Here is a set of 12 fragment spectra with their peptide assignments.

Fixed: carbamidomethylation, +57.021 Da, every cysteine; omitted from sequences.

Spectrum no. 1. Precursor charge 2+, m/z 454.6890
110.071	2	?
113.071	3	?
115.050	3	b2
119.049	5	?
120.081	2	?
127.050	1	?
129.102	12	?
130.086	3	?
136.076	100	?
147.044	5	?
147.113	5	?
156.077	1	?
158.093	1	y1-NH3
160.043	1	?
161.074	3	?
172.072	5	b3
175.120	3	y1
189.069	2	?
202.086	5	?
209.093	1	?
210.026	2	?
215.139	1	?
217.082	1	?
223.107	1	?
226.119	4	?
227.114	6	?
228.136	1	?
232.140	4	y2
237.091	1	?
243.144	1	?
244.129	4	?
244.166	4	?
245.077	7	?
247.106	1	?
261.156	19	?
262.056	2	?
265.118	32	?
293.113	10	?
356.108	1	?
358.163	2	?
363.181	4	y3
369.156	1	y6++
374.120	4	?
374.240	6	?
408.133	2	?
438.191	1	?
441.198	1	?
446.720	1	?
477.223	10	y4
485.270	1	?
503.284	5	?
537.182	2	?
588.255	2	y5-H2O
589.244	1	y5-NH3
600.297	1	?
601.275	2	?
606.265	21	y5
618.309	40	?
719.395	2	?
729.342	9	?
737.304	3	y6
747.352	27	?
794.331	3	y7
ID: GGGMENMGR, probability 90%
Mods: none; Neutral mass: 907.363 Da; Specificity: one end was not made by the enzyme

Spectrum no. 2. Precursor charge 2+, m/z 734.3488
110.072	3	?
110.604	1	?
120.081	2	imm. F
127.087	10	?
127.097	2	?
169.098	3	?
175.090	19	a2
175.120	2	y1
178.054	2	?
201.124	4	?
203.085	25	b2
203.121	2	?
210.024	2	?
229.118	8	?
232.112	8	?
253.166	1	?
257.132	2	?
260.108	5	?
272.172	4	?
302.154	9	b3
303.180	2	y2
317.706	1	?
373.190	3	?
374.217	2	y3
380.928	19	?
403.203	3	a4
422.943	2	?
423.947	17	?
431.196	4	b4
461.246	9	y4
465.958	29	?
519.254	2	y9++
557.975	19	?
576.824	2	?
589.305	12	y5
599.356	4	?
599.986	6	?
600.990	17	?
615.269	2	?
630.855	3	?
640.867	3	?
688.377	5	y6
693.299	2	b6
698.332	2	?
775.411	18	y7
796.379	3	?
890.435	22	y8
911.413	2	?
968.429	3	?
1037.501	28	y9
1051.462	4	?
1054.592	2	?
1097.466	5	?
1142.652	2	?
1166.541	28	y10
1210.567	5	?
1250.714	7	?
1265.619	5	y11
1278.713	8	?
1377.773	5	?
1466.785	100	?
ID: AMVEFDSVQSAQR, probability 99%
Mods: none; Neutral mass: 1466.683 Da; Specificity: one end was not made by the enzyme

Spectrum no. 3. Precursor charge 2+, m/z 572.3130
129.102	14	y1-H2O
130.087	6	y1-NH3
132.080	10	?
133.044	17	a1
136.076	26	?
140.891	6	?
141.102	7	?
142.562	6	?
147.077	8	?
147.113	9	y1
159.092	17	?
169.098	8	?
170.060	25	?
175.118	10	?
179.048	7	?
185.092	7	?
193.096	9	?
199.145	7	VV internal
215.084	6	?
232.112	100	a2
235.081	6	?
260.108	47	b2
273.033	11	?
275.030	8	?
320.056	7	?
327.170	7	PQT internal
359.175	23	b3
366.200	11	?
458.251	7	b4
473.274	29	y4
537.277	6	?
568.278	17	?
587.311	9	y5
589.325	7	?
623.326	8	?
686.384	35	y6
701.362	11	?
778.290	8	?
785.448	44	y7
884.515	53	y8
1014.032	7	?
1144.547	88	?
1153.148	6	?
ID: CVVVVNPQTK, probability 99%
Mods: only the fixed ones; Neutral mass: 1142.611 Da; Specificity: one end was not made by the enzyme

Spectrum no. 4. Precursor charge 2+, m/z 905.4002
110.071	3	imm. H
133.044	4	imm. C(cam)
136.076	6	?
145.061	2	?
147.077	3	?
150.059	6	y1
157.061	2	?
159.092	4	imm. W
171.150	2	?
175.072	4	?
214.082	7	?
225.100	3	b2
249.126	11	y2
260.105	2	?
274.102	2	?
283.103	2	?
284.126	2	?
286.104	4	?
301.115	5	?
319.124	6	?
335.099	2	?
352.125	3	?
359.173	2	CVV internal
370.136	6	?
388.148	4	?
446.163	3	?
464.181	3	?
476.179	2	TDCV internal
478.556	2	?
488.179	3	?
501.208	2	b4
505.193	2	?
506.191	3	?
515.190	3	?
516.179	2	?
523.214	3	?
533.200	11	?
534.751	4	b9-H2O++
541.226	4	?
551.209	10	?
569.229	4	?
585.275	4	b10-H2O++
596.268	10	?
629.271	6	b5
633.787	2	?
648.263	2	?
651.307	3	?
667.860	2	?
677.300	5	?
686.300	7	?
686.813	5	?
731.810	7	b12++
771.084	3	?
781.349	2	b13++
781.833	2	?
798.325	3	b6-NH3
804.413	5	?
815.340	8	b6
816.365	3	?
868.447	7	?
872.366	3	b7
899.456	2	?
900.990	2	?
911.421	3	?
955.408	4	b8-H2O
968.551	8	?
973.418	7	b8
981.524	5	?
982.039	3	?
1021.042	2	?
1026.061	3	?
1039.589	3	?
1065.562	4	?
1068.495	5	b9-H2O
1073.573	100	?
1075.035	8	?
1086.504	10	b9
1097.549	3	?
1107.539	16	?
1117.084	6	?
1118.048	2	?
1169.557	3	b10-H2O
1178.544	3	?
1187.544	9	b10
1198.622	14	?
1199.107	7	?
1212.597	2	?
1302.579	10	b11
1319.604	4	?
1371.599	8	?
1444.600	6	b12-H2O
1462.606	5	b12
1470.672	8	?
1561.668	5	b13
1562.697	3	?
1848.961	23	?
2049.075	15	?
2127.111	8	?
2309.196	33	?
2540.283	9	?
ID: SHFEQWGTLTDCVVM, probability 99%
Mods: only the fixed ones; Neutral mass: 1808.786 Da; Specificity: one end was not made by the enzyme

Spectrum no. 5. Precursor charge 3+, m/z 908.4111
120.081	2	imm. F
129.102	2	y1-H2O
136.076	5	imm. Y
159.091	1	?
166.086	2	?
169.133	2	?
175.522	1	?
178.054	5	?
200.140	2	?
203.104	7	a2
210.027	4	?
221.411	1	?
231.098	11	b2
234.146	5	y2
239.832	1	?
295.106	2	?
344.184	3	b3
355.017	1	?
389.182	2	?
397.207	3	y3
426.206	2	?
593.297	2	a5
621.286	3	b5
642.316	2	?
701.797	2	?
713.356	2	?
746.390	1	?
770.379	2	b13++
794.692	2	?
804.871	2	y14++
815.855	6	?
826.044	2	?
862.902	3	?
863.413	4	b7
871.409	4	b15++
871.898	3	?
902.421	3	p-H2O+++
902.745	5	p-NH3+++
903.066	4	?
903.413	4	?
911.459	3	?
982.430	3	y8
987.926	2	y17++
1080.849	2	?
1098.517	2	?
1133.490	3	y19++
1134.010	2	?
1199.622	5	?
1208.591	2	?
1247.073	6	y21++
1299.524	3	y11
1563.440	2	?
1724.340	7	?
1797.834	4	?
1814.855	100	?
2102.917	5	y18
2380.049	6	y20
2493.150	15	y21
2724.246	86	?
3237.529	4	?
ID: TELNYKNTEPVLDSDGSYFMYSK with a sodium ion in place of a proton (+21.982 Da) (unlocalised), probability 90%
Neutral mass: 2722.211 Da

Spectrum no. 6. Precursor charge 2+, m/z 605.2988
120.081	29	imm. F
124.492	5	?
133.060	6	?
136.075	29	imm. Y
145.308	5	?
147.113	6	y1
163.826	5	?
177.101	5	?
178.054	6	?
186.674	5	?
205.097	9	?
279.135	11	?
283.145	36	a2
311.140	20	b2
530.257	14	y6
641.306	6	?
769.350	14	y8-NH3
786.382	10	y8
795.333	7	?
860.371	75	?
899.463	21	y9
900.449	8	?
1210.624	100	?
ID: YFIQQGGGPDK, probability 90%
Mods: none; Neutral mass: 1208.583 Da; Specificity: one end was not made by the enzyme

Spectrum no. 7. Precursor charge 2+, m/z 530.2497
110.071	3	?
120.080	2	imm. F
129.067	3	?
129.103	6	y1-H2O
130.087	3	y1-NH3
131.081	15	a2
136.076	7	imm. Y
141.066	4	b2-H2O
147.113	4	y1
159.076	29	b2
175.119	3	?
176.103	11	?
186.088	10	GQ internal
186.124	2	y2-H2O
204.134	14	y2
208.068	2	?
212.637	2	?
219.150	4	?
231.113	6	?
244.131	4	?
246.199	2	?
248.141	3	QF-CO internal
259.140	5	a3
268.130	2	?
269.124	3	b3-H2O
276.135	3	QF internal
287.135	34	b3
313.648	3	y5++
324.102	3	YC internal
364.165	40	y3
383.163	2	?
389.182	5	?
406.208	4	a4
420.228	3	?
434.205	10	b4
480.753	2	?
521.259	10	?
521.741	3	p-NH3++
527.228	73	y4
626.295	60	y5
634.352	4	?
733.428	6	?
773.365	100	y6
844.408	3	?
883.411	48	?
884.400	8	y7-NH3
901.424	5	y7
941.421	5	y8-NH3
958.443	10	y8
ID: TGQFVYCGK, probability 99%
Mods: only the fixed ones; Neutral mass: 1058.485 Da; Specificity: one end was not made by the enzyme

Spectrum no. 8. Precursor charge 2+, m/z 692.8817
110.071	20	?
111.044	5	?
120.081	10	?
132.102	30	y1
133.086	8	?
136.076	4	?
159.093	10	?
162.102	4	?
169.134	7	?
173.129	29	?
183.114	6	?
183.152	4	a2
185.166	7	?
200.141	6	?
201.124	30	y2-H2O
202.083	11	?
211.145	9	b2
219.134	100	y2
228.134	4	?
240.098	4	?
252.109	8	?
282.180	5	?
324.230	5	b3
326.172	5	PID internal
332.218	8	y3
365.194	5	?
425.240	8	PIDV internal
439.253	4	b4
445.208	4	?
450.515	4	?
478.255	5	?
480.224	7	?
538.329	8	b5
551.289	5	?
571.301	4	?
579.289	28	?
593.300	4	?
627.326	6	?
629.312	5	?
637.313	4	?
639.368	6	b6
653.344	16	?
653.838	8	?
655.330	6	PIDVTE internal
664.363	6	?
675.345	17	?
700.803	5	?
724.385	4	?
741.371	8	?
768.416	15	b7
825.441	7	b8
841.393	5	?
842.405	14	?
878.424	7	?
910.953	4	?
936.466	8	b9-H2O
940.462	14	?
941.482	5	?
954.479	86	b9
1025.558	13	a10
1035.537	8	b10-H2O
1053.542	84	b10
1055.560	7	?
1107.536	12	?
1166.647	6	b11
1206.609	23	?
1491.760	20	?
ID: LPIDVTEGEVISL, probability 99%
Mods: none; Neutral mass: 1383.749 Da; Specificity: one end was not made by the enzyme

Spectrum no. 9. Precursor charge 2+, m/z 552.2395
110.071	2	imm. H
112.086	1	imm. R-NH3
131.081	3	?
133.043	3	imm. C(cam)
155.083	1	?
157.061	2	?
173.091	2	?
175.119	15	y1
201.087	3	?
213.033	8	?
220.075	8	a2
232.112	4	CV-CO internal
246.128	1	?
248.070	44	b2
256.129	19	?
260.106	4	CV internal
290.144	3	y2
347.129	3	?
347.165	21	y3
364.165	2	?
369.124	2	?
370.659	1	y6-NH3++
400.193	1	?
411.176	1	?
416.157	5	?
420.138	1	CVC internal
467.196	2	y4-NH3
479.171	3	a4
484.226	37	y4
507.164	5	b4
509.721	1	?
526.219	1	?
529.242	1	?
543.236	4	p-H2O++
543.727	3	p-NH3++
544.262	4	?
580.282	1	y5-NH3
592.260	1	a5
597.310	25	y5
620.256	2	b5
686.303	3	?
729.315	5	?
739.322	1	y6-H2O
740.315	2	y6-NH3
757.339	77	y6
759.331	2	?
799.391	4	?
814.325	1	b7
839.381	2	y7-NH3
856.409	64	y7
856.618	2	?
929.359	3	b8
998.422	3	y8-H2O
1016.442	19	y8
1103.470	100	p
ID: SCVCLHGDR, probability 99%
Mods: only the fixed ones; Neutral mass: 1102.464 Da; Specificity: one end was not made by the enzyme

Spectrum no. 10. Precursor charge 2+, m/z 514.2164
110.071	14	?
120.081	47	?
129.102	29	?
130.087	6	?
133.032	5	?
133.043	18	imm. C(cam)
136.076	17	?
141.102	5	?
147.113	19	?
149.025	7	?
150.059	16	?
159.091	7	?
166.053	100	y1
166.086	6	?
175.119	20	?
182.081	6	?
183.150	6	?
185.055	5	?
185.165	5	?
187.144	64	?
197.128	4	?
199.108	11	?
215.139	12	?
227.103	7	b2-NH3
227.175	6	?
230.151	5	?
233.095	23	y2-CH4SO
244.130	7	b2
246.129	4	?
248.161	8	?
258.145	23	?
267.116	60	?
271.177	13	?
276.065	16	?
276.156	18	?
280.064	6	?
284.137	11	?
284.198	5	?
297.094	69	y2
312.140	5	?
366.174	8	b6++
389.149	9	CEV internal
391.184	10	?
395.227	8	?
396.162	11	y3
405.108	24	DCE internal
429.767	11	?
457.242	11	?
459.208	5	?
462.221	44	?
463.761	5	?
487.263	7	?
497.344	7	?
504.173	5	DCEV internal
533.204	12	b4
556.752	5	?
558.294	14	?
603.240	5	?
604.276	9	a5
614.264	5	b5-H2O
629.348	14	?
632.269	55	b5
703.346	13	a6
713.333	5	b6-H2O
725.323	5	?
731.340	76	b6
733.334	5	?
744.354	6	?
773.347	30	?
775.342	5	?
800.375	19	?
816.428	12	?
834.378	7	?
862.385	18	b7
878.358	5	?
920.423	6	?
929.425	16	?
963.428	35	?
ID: KDCEVVMM(ox), probability 90%; alternatively KDCEVVM(ox)M, probability 5%
Too few site-determining ions to place the modification firmly.
Mods: oxidation on M8; Neutral mass: 1026.418 Da; Specificity: one end was not made by the enzyme

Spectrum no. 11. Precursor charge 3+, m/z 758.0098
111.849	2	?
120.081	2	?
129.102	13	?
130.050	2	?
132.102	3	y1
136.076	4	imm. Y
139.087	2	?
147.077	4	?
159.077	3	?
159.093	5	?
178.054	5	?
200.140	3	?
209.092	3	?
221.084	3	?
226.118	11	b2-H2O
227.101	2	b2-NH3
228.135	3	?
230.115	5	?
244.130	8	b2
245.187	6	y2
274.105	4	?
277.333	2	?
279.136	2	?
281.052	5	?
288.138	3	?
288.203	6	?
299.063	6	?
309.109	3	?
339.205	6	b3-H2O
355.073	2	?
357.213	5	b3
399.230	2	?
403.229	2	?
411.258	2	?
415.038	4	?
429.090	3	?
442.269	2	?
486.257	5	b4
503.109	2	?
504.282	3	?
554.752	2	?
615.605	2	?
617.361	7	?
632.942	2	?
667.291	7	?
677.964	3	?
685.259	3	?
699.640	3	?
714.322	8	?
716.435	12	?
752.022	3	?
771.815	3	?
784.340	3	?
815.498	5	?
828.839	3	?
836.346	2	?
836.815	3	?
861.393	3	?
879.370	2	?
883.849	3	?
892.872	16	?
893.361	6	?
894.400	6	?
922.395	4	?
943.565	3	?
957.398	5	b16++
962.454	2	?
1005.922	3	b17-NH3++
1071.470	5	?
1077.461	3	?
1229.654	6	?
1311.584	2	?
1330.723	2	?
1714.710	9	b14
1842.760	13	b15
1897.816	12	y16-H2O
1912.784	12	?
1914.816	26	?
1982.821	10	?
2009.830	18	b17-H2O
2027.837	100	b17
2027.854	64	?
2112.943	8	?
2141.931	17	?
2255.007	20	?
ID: DKLESEMEDAYHEHQANLL, probability 99%
Mods: none; Neutral mass: 2271.008 Da; Specificity: one end was not made by the enzyme

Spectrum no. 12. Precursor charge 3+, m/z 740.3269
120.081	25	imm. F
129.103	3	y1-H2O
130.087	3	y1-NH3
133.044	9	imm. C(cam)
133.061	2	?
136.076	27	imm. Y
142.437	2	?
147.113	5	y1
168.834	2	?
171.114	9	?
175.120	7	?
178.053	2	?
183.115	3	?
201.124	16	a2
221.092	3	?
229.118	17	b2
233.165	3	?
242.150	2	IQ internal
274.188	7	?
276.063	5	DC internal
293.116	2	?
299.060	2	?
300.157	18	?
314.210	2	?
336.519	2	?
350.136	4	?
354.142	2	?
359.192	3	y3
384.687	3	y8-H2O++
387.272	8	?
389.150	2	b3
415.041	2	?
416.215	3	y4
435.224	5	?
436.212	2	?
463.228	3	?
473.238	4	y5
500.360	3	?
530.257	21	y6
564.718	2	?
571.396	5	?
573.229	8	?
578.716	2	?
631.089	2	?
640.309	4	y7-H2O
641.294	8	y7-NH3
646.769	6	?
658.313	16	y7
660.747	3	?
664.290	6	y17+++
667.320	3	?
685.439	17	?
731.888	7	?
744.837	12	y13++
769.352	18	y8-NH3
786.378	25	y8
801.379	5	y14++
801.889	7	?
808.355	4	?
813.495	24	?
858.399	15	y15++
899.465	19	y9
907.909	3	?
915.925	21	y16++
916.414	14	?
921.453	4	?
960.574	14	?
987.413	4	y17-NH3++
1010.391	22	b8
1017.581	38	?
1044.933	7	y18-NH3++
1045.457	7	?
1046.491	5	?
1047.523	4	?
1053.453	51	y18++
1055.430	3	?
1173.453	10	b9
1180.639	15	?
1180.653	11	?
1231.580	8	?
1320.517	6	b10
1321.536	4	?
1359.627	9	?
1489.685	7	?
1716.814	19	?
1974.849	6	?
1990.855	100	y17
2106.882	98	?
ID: IDCDNLEQYFIQQGGGPDK and a sodium ion in place of a proton (+21.982 Da), position not fixed by the fragments, probability 90%
Neutral mass: 2217.959 Da

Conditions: Sample origin: Homo sapiens. The study asks how the ubiquitin ligase adaptor SPOP modifies ZMYND8 in clear cell renal cell carcinoma and drives mTOR inhibitor resistance. For this dataset, tagged ZMYND8 was co-expressed with ubiquitin and SPOP in 293T cells and immunopurified (anti-HA or anti-Flag) to map ubiquitination sites. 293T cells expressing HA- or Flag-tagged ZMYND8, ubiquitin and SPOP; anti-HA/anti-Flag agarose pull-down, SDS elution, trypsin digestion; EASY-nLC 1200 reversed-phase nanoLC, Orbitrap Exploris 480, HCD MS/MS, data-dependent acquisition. Cleavage enzyme: trypsin. Fragment m/z values are singly charged equivalents where a charge could be assigned, and as recorded otherwise.